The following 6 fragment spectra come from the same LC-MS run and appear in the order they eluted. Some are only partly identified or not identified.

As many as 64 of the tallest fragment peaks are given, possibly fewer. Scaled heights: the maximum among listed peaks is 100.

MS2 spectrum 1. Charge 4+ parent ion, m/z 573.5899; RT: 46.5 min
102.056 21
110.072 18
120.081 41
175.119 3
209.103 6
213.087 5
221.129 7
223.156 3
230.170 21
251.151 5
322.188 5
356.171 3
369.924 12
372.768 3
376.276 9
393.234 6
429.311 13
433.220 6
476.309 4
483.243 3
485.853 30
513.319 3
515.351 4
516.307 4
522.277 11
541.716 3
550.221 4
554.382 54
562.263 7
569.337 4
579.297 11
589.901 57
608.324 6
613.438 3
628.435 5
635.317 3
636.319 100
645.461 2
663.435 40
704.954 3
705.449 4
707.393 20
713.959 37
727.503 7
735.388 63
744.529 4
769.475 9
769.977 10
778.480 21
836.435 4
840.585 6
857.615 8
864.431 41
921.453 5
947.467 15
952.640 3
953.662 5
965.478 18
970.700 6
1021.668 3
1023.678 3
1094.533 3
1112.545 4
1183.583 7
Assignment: (+229.16)-YEGGVETFAHLIVLRK(+229.16) selected as M+1 (prob. 0.99)
Monoisotopic mass: 2289.3251 Da
Precursor neutral mass: 2290.330 Da (M+1 peak)
Fragment annotation:
102.06: Imm-E
110.07: Imm-H
120.08: Imm-F
209.10: AH internal
223.16: HL-CO internal
230.17: cleaved tag
251.15: HL internal
322.19: AHL internal
356.17: FAH internal
369.92: y7³⁺
372.77: y4²⁺
376.28: y1
393.23: b1
429.31: y5²⁺
476.31: y10³⁺
485.85: y6²⁺
515.35: y2-NH3
522.28: b2
554.38: y7²⁺
579.30: b3
589.90: y8²⁺
608.32: a4
628.44: y3-NH3
636.32: b4
645.46: y3
663.44: y9²⁺
704.95: y10-H2O²⁺
705.45: y10-NH3²⁺
707.39: a5
713.96: y10²⁺
727.50: y4-NH3
735.39: b5
744.53: y4
769.48: y11-H2O²⁺
769.98: y11-H2O²⁺+i
778.48: y11²⁺
836.44: a6
840.59: y5-NH3
857.62: y5
864.43: b6
947.47: b7-H2O
965.48: b7
970.70: y6
1094.53: b8-H2O
1112.55: b8
1183.58: b9

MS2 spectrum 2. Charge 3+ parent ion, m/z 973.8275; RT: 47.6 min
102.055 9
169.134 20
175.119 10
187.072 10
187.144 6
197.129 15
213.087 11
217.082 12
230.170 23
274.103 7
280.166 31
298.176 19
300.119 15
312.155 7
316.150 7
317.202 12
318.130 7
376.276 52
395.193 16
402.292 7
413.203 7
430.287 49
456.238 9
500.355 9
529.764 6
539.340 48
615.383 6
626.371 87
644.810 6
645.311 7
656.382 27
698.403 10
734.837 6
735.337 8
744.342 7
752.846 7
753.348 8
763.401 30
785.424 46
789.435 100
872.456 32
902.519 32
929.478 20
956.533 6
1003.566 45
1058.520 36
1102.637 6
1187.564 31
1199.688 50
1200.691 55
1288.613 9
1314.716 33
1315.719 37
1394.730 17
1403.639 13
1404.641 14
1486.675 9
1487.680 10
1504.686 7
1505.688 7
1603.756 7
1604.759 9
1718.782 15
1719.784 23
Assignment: (+229.16)-SLPEESGEETDTVDPVTLYSYK(+229.16) selected as M+2 (prob. 0.99)
Monoisotopic mass: 2916.4534 Da
Precursor neutral mass: 2918.461 Da (M+2 peak)
Fragment annotation:
102.06: Imm-E
169.13: PV-CO internal
187.07: GE internal
197.13: PV internal
213.09: DP internal
217.08: ES internal
230.17: cleaved tag
274.10: ESG internal
280.17: PVT-H2O internal
298.18: PVT internal
300.12: TDT-H2O internal
312.16: VDP internal
316.15: DTV internal
317.20: b1
318.13: TDT internal
376.28: y1
402.29: a2
413.20: TVDP internal
430.29: b2
539.34: y2
626.37: y3
656.38: b4
785.42: b5
789.44: y4
872.46: b6
902.52: y5
929.48: b7
1003.57: y6
1058.52: b8
1102.64: y7
1187.56: b9
1199.69: y8
1200.69: y8+i
1288.61: b10
1314.72: y9
1315.72: y9+i
1403.64: b11
1404.64: b11+i
1486.68: b12-H2O
1487.68: b12-H2O+i
1504.69: b12
1505.69: b12+i
1603.76: b13
1604.76: b13+i
1718.78: b14
1719.78: b14+i

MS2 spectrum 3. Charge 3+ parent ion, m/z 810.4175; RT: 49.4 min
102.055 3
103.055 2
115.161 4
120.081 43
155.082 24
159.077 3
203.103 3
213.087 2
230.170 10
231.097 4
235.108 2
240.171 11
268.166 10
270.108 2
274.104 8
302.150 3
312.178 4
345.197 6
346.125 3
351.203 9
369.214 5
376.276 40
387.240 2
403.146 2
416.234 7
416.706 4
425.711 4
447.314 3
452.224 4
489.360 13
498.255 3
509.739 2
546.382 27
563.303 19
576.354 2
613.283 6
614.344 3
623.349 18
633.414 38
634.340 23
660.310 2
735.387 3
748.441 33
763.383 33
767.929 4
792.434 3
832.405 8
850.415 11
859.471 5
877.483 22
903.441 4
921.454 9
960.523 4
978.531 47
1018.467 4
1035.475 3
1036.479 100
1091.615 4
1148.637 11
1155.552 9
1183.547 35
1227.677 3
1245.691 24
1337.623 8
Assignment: (+229.16)-DAFAESADFPGITEDSGLK(+229.16) selected as M+1 (prob. 0.99)
Monoisotopic mass: 2427.2211 Da
Precursor neutral mass: 2428.231 Da (M+1 peak)
Fragment annotation:
102.06: Imm-E
120.08: Imm-F
155.08: PG internal
159.08: SA internal
203.10: TE-CO internal
213.09: TE-H2O internal
230.17: cleaved tag
231.10: TE internal
268.17: PGI internal
274.10: SAD internal
302.15: FPG internal
345.20: b1
346.13: TED internal
369.21: PGIT internal
376.28: y1
403.15: ESAD internal
416.23: b2
489.36: y2
498.26: PGITE internal
546.38: y3
563.30: b3
613.28: PGITED internal
614.34: y10-H2O²⁺
623.35: y10²⁺
633.41: y4
634.34: b4
735.39: a5
748.44: y5
763.38: b5
832.41: b6-H2O
850.42: b6
859.47: y6-H2O
877.48: y6
903.44: b7-H2O
921.45: b7
960.52: y7-H2O
978.53: y7
1018.47: b8-H2O
1036.48: b8
1091.62: y8
1148.64: y9
1155.55: a9
1183.55: b9
1227.68: y10-H2O
1245.69: y10
1337.62: b11

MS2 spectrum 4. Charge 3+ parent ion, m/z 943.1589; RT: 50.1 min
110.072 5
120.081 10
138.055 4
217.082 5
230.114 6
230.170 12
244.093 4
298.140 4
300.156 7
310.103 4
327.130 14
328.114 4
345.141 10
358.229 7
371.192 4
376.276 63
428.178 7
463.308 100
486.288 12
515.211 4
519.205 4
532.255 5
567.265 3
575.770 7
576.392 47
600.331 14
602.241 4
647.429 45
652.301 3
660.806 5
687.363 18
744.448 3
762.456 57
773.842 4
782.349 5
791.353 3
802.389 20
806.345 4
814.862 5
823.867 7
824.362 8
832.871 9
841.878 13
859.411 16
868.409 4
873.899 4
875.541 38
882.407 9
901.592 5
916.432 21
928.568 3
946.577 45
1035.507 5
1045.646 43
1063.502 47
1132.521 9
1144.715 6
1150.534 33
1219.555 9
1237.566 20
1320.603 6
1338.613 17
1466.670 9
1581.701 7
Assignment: (+229.16)-QQNSN(+0.98)GGFSSTQDTVVALDALSK(+229.16) selected as M+1 (prob. 0.90)
Monoisotopic mass: 2825.4449 Da
Precursor neutral mass: 2826.455 Da (M+1 peak)
Fragment annotation:
120.08: Imm-F
217.08: DT internal
230.11: TQ internal
230.17: cleaved tag
244.09: QD internal
300.16: ALD internal
327.13: TQD-H2O internal
345.14: TQD internal
358.23: b1
371.19: ALDA internal
376.28: y1
463.31: y2
486.29: b2
576.39: y3
600.33: b3
647.43: y4
687.36: b4
744.45: y5-H2O
762.46: y5
802.39: b5
859.41: b6
875.54: y6
916.43: b7
928.57: y7-H2O
946.58: y7
1035.51: a8
1045.65: y8
1063.50: b8
1132.52: b9-H2O
1144.72: y9
1150.53: b9
1219.56: b10-H2O
1237.57: b10
1320.60: b11-H2O
1338.61: b11
1466.67: b12
1581.70: b13

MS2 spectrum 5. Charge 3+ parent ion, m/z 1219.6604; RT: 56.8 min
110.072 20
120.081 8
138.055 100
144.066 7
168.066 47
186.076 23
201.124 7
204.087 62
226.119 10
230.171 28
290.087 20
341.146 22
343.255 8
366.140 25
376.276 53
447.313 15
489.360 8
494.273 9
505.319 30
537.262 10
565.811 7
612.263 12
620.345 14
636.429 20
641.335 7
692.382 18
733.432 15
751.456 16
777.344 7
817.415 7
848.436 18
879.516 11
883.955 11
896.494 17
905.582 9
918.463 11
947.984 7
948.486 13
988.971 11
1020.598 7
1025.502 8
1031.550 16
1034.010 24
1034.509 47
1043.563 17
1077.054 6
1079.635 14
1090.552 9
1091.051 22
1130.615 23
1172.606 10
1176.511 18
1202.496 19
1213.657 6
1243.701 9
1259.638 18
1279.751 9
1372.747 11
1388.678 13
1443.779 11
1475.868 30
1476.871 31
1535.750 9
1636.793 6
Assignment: (+229.16)-LESEETIVLEAHDAQGDIPVTVTVQDFLK(+229.16) selected as M+2 (prob. 0.99)
Monoisotopic mass: 3653.9446 Da
Precursor neutral mass: 3655.959 Da (M+2 peak)
Fragment annotation:
110.07: Imm-H
120.08: Imm-F
230.17: cleaved tag
343.26: b1
376.28: y1
489.36: y2
636.43: y3
751.46: y4
817.42: b5
848.44: b13²⁺
879.52: y5
883.96: b14²⁺
918.46: b6
947.98: b15²⁺
948.49: b15²⁺+i
1025.50: b17-NH3²⁺
1031.55: b7
1034.01: b17²⁺
1034.51: b17²⁺+i
1079.64: y7
1090.55: b18²⁺
1091.05: b18²⁺+i
1130.62: b8
1243.70: b9
1279.75: y9
1372.75: b10
1443.78: b11
1475.87: y11
1476.87: y11+i

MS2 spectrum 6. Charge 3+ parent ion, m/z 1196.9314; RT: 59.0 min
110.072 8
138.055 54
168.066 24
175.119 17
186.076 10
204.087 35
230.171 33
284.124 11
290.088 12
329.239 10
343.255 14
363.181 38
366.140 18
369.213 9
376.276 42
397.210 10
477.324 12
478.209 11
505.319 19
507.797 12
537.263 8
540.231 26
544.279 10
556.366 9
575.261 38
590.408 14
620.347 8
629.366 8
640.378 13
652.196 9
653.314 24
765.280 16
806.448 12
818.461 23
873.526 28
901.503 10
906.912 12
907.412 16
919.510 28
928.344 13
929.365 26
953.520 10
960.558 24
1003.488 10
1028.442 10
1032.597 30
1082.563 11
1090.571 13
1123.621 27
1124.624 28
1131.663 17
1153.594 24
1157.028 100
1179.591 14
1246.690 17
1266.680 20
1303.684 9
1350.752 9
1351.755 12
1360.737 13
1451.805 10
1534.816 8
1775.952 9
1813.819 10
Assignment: (+229.16)-VLNFDTLVDNISVDPVTGDLWVGC(+57.02)HPN(+0.98)GM(+15.99)R selected as M+2 (prob. 0.80)
Precursor neutral mass: 3587.772 Da (M+2 peak)
Fragment annotation:
110.07: Imm-H
175.12: y1
230.17: cleaved tag
329.24: b1
556.37: b3
818.46: b5
901.50: b6-H2O
906.91: y16²⁺
907.41: y16²⁺+i
919.51: b6
928.34: y8-NH3
1032.60: b7
1131.66: b8
1246.69: b9
1360.74: b10

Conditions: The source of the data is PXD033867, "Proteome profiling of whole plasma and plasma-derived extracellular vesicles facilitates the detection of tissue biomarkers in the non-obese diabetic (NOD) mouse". In terms of species, the sample is from Mus musculus. Plasma from pre-diabetic NOD mice (a type 1 diabetes model) was profiled as whole depleted plasma and as plasma-derived extracellular vesicle fractions. The aim was to test whether parallel analysis increases proteome depth and helps find tissue-enriched proteins. Plasma depleted of albumin, transferrin and IgG, TMT 10-plex labelled, peptides fractionated by HiRIEF (IPG 3-10), then LC-MS/MS on Q Exactive HF. Sample conditions: strain: NOD; fraction: HiRIEF fraction 02. Digested with trypsin. Spectra were recorded on Q Exactive HF using HCD fragmentation.